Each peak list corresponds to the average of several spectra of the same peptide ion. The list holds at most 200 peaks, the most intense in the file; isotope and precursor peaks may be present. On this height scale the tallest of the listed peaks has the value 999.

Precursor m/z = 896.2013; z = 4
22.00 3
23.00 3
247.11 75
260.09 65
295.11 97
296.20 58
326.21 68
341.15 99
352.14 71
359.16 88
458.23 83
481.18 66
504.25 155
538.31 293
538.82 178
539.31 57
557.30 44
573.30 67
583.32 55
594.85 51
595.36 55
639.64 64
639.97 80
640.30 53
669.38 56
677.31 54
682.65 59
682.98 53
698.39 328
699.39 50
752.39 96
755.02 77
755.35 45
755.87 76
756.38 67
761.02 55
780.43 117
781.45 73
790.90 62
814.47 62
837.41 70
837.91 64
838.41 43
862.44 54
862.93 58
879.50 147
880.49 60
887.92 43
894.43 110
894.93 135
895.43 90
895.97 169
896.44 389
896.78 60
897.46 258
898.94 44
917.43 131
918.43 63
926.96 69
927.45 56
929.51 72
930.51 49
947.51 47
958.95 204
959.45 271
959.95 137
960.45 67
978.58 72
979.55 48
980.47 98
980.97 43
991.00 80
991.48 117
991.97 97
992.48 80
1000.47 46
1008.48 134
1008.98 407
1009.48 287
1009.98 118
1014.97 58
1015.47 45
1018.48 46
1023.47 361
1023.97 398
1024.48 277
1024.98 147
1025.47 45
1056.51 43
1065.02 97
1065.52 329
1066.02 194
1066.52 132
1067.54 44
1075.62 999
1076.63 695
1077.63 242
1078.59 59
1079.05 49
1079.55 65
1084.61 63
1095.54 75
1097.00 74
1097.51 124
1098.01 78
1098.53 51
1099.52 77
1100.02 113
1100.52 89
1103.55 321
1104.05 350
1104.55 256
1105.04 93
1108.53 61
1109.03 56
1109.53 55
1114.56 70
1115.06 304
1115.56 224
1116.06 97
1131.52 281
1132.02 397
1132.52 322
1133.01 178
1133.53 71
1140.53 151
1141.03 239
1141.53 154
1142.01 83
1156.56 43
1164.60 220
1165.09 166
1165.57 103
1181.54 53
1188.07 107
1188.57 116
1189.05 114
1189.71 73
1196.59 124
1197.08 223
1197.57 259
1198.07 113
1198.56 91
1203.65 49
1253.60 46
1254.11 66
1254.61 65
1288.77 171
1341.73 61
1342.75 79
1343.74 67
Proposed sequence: VM[Oxidation]VTSHLGRPTEGEYN[Deamidated]EEFSLLPVVNYLKDK (0.90)
Modifications: oxidation on M2 and deamidation on N16
Monoisotopic mass: 3580.7760 Da
Matched peaks:
780.43	y6
879.50	y7
978.58	y8
1075.62	y9
538.31	y9^2
594.85	y10^2
862.44	y22^3
247.11	b2
755.87	b14^2
504.25	b14^3
837.41	b15^2
959.45	b17^2
1097.51	b19^2
1141.03	b20^2
761.02	b20^3
1197.57	b21^2
1014.97	b18-H2O^2
1189.05	b21-NH3^2
296.20	PVV internal
573.30	PVVNY internal
538.82	y9^2 iso1
539.31	y9^2 iso2
595.36	y10^2 iso1
756.38	b14^2 iso1
837.91	b15^2 iso1
838.41	b15^2 iso2
880.49	y7 iso1
959.95	b17^2 iso1
960.45	b17^2 iso2
1015.47	b18-H2O^2 iso1
1076.63	y9 iso1
1077.63	y9 iso2
1098.01	b19^2 iso1
1141.53	b20^2 iso1
1142.01	b20^2 iso2
1198.07	b21^2 iso1
1198.56	b21^2 iso2

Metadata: The sample originates from Escherichia coli. Frag. method: HCD.